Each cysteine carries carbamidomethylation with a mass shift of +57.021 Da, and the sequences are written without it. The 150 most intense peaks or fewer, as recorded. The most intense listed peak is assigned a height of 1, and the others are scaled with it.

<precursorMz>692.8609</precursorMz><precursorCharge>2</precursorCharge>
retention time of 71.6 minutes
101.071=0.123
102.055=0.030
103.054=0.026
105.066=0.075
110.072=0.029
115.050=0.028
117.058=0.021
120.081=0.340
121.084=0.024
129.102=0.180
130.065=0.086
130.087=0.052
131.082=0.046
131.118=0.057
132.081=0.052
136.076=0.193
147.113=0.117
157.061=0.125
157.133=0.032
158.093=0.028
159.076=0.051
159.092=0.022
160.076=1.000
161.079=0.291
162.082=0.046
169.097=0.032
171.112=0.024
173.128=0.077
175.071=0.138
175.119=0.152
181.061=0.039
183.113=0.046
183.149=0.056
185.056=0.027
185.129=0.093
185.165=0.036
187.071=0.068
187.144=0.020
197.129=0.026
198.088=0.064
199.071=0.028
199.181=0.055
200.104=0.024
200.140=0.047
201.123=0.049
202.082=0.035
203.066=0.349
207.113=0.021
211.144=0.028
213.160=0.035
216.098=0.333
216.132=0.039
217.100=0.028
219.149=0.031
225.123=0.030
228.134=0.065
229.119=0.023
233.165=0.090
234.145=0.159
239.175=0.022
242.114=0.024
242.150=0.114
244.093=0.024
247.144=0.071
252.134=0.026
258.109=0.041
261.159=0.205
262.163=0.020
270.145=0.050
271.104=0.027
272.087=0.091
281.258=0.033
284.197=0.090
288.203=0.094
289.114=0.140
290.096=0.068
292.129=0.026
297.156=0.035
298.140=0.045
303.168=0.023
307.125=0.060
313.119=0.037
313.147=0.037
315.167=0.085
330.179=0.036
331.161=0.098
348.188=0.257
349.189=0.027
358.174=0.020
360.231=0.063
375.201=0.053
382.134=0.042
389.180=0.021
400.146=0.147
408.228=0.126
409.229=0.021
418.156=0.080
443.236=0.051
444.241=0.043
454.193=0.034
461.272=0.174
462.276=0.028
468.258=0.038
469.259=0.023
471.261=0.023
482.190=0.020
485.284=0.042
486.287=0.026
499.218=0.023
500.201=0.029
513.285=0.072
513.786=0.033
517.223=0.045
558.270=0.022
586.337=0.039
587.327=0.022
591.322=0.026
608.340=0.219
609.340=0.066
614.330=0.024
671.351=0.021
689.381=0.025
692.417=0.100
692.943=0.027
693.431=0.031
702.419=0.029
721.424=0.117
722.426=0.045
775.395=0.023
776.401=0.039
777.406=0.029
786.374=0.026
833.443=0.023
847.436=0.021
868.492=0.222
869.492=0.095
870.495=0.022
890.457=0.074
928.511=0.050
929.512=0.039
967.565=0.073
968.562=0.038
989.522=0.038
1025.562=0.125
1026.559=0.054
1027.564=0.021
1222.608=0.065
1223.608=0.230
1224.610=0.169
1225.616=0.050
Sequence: SDSQVFLFLNSK (near certain)
Modified residues: none
Formula: C63H97N15O20
Theoretical neutral mass: 1383.7034 Da
Error: +2.8 ppm
Matched intensity: 35%
Cleavages seen: 10 of 11
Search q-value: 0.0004
Observed mass: 1383.707 Da
Residues the ladder does not order: S1-D2
Fragment matches: 101.071 imm Q, 120.081 imm F, 121.084 imm F 13C, 129.102 y1-H2O, 130.087 y1-NH3, 147.113 y1, 175.071 a2, 185.056 b2-H2O, 203.066 b2, 216.132 y2-H2O, 234.145 y2, 272.087 b3-H2O, 290.096 b3, 297.156 int. SQV-H2O, 315.167 int. SQV, 330.179 y3-H2O, 331.161 y3-NH3, 348.188 y3, 349.189 y3 13C, 375.201 int. QVF, 400.146 b4-H2O, 408.228 int. FLF, 409.229 int. FLF 13C, 418.156 b4, 461.272 y4, 462.276 y4 13C, 499.218 b5-H2O, 500.201 b5-NH3, 517.223 b5, 608.340 y5, 609.340 y5 13C, 721.424 y6, 722.426 y6 13C, 868.492 y7, 869.492 y7 13C, 870.495 y7 13C2, 967.565 y8, 968.562 y8 13C

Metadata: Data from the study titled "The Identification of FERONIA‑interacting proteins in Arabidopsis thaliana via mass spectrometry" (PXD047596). Origin (species): Arabidopsis thaliana. The digesting enzyme was trypsin. The fragmentation method was HCD, and the measurements were made on Q Exactive HF-X.